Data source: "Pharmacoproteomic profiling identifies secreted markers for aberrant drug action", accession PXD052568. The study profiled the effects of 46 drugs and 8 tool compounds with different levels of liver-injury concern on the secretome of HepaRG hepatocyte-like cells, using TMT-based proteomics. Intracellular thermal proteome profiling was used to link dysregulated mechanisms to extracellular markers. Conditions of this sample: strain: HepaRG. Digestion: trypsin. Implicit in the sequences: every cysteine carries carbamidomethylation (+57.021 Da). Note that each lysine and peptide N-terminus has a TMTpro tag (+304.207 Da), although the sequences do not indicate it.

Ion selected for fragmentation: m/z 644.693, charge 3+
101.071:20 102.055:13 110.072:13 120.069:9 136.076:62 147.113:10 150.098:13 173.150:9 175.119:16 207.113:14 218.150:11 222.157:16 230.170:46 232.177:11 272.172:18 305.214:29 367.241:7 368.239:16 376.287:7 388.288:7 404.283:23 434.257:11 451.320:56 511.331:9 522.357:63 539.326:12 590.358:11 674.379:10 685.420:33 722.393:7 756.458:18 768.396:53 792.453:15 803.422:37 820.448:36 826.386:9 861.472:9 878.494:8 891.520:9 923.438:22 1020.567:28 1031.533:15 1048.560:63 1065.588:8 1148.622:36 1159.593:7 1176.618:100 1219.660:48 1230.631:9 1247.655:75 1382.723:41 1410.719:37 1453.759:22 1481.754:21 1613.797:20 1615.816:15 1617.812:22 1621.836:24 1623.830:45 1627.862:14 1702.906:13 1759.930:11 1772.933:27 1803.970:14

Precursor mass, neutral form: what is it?
1931.057 Da; that is (m/z − 1.00728) times 3.

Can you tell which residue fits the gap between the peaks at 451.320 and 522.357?
With a residue mass of 71.037, alanine (A) matches the gap of 71.037.

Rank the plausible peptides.
ERTEVEQAYAK
Conf.: confident, 99%

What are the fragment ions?
y1 451.320
y2 522.357
y3 685.420
y4 756.458
b1 434.257
b2 590.358
b4 820.448
b6 1048.560
b7 1176.618
b8 1247.655
b9 1410.719
b10 1481.754
b3-17 674.379
b4-17 803.422
b6-17 1031.533
b7-17 1159.593
b8-17 1230.631
a4 792.453
a6 1020.567
a7 1148.622
a8 1219.660
a9 1382.723
a10 1453.759
immonium Q 101.071
immonium E 102.055
immonium Y 136.076
whole tag 305.214

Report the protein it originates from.
Cdc42-interacting protein 4 (TRIP10, Q15642), residues 34 to 44.

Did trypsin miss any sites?
It contains 1, located after R2.

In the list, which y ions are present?
y1, y2, y3 and y4.

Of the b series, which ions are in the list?
b1, b2, b4, b6, b7, b8, b9 and b10.